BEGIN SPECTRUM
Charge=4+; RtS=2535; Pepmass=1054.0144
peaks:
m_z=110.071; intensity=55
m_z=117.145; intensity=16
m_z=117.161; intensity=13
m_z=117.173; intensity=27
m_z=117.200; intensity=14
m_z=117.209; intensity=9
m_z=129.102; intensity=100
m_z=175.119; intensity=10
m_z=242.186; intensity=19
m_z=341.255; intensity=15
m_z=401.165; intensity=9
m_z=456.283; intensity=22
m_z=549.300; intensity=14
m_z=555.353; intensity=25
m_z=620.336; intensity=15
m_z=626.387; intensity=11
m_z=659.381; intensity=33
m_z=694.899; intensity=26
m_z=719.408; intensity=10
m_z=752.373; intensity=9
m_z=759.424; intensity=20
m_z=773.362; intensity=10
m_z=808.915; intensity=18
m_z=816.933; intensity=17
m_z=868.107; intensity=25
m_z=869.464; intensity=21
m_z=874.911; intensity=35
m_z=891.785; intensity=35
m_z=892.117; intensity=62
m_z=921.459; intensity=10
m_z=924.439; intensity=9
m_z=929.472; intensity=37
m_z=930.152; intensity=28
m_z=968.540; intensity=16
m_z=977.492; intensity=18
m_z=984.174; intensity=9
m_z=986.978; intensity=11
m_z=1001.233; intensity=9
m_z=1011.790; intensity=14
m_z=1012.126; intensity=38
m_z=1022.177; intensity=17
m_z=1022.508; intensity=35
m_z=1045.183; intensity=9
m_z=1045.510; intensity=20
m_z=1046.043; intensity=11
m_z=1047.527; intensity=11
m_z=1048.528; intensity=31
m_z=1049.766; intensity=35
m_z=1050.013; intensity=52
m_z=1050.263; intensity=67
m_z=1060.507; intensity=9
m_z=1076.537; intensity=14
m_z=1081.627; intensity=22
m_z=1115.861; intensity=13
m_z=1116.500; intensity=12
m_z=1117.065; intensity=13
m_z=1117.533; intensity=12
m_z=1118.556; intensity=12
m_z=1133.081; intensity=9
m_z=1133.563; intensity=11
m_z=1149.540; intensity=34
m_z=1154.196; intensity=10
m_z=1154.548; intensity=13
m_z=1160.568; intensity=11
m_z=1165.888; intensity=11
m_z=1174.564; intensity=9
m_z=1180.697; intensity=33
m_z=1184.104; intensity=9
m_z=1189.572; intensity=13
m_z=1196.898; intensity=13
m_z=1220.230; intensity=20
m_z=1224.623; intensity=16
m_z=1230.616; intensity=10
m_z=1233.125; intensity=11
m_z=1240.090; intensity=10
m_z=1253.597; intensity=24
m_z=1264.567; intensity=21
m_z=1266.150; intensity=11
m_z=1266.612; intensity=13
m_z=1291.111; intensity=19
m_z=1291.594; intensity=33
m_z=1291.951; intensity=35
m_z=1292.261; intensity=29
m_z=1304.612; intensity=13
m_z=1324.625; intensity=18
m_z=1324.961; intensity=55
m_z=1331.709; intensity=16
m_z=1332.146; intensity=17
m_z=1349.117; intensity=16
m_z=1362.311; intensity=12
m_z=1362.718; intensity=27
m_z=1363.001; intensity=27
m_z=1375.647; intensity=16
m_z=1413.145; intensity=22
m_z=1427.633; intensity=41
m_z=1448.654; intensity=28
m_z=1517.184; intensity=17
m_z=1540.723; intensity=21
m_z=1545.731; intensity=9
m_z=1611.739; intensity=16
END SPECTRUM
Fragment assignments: y1 +R at 175.119; y5 at 549.300; y6 +A at 620.336; y7 +V at 719.408; y9 +EE at 977.492; y11 +GD at 1149.540; y12 +D at 1264.567; y13 +Y at 1427.633; y14 +I at 1540.723; y15 +A at 1611.739; y16 2+ +H at 874.911; y17 2+ +V at 924.439; y22 2+ at 1160.568; y25 2+ +CGT at 1291.111; y27 2+ +ED at 1413.145; y28 2+ +A at 1448.654; y29 2+ +H at 1517.184; y29 3+ at 1011.790; y35 3+ at 1220.230; y37 3+ +DV at 1291.594; y38 3+ +V at 1324.625; y39 3+ +L at 1362.311; b2 +KL at 242.186; b3 +V at 341.255; b4 +D at 456.283; b5 +V at 555.353; b6 +A at 626.387; b8 +QD at 869.464; b9 +V at 968.540; b10 +I at 1081.627; b11 +V at 1180.697; b12 2+ +H at 659.381; b13 2+ +A at 694.899; b14 2+ +E at 759.424; b15 2+ +D at 816.933; b21 2+ at 1076.537; b24 2+ +ITV at 1233.125; b25 3+ +H at 868.107; b26 3+ +A at 891.785; b27 3+ +I at 929.472; b29 3+ +YD at 1022.177; y19-H2O 2+ at 1022.508; b24-NH3 2+ at 1224.623; p-NH3 4+ at 1049.766; imm. H at 110.071; b26 3+ isotope at 892.117; y29 3+ isotope at 1012.126; p-NH3 4+ isotope at 1050.013; p-NH3 4+ 2nd isotope at 1050.263; y38 3+ isotope at 1324.961
Possible peptides: {"KLVDVAQDVIVHAEDCGTSNGITVHAIYDGDEEVASLSSR": "99%"}
Theoretical neutral mass: 4212.0281 Da; Explained intensity: 61%; Bonds covered: 28 of 39; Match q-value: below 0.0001; Source protein: DNA-directed RNA polymerase subunit beta' (rpoC, B2UQY1); Protein positions: 801-840; Stretches of unproven order: Q7-D8, C16-T18, S19-G21, I22-T23, G30-D31, S36-S39

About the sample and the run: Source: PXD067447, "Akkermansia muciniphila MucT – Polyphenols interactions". The sample analysed here came from Akkermansia muciniphila ATCC BAA-835. Conditions of this sample: strain: MucT (ATCC BAA-835); material: cells; medium: basal medium; treatment: vehicle control; time: 21 h. Proteins were proteolysed with trypsin. Acquisition details: instrument Orbitrap Exploris 480, fragmentation HCD.